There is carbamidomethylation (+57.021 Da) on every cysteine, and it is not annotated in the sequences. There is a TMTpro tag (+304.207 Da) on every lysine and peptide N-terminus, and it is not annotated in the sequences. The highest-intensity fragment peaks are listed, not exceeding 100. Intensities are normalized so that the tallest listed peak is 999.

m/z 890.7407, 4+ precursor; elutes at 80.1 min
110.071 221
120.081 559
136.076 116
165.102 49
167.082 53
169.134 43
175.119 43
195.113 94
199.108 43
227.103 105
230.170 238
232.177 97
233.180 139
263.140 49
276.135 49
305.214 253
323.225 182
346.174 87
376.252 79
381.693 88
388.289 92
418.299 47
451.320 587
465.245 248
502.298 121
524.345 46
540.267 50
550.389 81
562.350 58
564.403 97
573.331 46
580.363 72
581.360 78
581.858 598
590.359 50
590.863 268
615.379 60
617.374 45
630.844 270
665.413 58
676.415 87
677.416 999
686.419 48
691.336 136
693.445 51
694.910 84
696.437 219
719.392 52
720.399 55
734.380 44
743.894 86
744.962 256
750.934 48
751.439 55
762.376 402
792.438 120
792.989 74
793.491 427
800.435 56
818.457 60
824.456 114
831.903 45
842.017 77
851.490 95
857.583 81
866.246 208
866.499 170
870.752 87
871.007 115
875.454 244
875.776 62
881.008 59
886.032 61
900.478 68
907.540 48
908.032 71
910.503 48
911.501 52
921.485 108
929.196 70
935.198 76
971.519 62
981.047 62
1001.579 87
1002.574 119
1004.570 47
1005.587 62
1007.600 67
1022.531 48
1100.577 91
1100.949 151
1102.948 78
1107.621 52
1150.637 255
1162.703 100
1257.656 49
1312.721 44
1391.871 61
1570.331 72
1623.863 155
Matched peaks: 451.320 (y1) | 580.363 (y2) | 677.416 (y3) | 792.438 (y4) | 921.485 (y5) | 750.934 (y7²⁺) | 881.008 (y9²⁺) | 981.047 (y11²⁺) | 1150.637 (y14²⁺) | 376.252 (b1) | 573.331 (b5²⁺) | 630.844 (b6²⁺) | 743.894 (b8²⁺) | 800.435 (b9²⁺) | 900.478 (b11²⁺) | 562.350 (y2-H2O) | 502.298 (b3-H3PO4) | 615.379 (b4-H3PO4) | 524.345 (b5-H3PO4²⁺) | 1162.703 (b6-H3PO4) | 581.858 (b6-H3PO4²⁺) | 694.910 (b8-H3PO4²⁺) | 851.490 (b11-H3PO4²⁺) | 908.032 (b12-H3PO4²⁺) | 866.246 (p-H3PO4⁴⁺) | 199.108 (int. PE-CO) | 227.103 (int. PE) | 540.267 (int. PEIAE) | 120.081 (imm F) | 305.214 (tag ion) | 751.439 (y7²⁺+i) | 866.499 (p-H3PO4⁴⁺+i)
Hits:
- AGS(ph)LKDPEIAELFFKEDPEK, probability 99%
Modifications: phosphorylation on S3; Formula: C135[13C]28H260N27[15N]8O49P; Calculated mass: 3558.9369 Da; Mass error: -0.9 ppm; Intensity explained: 45%; Cleavages seen: 12 of 19; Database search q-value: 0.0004; Source protein: Serine/threonine-protein kinase TAO1 (TAOK1, Q7L7X3); Protein positions: 7-26

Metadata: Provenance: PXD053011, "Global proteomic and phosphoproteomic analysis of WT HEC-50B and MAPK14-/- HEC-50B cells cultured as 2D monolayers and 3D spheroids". The sample was taken from Homo sapiens. Sample details: strain: HEC-50B; material: cells; time: 12 days culture; extract: phosphopeptides (Fe-NTA enrichment); mixed conditions: wild type and MAPK14 knockout, 2D monolayer and 3D spheroid; fraction: 2. enzyme=trypsin. Data were collected with HCD fragmentation on Orbitrap Exploris 480.